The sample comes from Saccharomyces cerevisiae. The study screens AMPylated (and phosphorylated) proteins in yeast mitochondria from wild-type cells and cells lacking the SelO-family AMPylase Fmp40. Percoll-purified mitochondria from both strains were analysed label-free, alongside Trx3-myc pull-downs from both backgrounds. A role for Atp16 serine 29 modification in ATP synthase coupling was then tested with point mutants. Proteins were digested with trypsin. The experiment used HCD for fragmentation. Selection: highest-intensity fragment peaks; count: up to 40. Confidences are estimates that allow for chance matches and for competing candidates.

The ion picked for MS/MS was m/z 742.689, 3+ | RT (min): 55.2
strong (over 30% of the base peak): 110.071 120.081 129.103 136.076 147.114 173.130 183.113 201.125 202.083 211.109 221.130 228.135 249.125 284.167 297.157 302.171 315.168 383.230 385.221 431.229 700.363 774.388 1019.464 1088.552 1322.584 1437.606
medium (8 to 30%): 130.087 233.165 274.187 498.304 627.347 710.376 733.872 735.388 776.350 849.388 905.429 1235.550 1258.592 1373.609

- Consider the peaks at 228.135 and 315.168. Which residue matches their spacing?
  The interval measures 87.033 and matches serine (S), residue mass 87.032.

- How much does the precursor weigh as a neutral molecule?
  2225.045 Da; that is (m/z − 1.00728) times 3.

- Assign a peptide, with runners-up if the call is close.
  INSITFLDSSENMM[Oxidation]EITHK 0.95

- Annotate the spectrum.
  y1 (147.114), y2 (284.167), y3 (385.221), y4 (498.304), y5 (627.347), y6 (774.388), y7 (905.429), y8 (1019.464), y10 (1235.550), y11 (1322.584), y12 (1437.606), y14^2 (849.388), b2 (228.135), b3 (315.168), y1-H2O (129.103), y1-NH3 (130.087), y12-CH4SO (1373.609), b2-NH3 (211.109), b3-H2O (297.157), internal SI-CO (173.130), internal SI-H2O (183.113), internal SI (201.125), internal NS (202.083), internal TF-CO (221.130), internal TF (249.125), internal SIT (302.171), Imm-H (110.071), Imm-F (120.081)

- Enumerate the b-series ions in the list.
  b2 and b3.

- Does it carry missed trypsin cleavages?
  No, none.

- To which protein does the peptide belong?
  Methyltransferase OMS1, mitochondrial (OMS1, Q06668), residues 264 to 282.

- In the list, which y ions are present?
  y1, y2, y3, y4, y5, y6, y7, y8, y10, y11, y12 and y14.